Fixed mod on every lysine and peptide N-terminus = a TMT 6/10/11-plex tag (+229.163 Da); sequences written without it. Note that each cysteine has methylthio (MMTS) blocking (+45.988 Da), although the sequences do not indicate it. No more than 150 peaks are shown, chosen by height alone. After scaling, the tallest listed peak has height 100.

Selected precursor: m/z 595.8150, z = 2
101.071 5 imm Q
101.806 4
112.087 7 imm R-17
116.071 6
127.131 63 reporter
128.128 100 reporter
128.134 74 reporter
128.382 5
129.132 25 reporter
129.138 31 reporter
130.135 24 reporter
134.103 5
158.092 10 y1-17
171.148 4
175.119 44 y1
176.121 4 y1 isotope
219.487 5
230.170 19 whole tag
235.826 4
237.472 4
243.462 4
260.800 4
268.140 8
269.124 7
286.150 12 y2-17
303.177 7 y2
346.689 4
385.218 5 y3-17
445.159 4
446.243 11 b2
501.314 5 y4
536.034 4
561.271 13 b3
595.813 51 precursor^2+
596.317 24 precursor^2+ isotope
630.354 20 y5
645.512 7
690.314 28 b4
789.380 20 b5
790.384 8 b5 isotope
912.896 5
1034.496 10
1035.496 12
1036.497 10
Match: TDDEVVQR
Confidence: 0.99
Molecular formula: C46[13C]4H84N13[15N]O19
Precursor mass error: +1.1 ppm
Share of listed intensity explained: 84%
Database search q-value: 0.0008
Protein match: Endoplasmin (HSP90B1, O18750)
Position in protein: 44-51
Organism: Oryctolagus cuniculus
Neutral mass: 1189.615 Da
Order not shown by the fragments: T1-D2

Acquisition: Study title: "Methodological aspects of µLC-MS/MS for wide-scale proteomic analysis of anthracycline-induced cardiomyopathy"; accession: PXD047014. Species: Oryctolagus cuniculus. LV myocardium lysed in SDC/urea, TCEP/MMTS, acetone precipitation, Lys-C/trypsin digestion, TMT 10-plex labelling and pooling, high-pH reversed-phase fractionation, microflow (HALO C18, 1 mm) or nanoflow LC on Q Exactive Plus, positive mode MS2. Conditions of this sample: strain: New Zealand White; material: left ventricular myocardium; tmt channels: daunorubicin-treated and saline control, 3 animals each. Digestion: trypsin. The fragments were produced by HCD.